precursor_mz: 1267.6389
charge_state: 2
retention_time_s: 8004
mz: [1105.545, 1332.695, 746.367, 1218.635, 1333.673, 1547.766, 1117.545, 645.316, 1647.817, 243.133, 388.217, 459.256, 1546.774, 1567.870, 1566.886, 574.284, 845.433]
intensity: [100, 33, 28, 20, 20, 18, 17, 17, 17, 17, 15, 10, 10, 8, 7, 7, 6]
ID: IELSSTQQTDVNLPYVTADASGPK - 0.99
Modified residues: none
Molecular formula: C109H176N28O41
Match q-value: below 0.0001
Observed mass: 2533.263 Da
Stretches of unproven order: I1-E2, L3-Q8, D10-V11, P14-Y15, S21-K24
Annotated peaks: 388.217 (y4) | 459.256 (y5) | 574.284 (y6) | 645.316 (y7) | 746.367 (y8) | 845.433 (y9) | 1105.545 (y11) | 1218.635 (y12) | 1332.695 (y13) | 1546.774 (y15) | 1647.817 (y16) | 243.133 (b2)

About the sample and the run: Source species: Pseudomonas aeruginosa PAO1. The sample: material: cells; medium: M9 minimal medium; time: 16 h (mid-log phase). Digested with trypsin. Acquired on Q Exactive.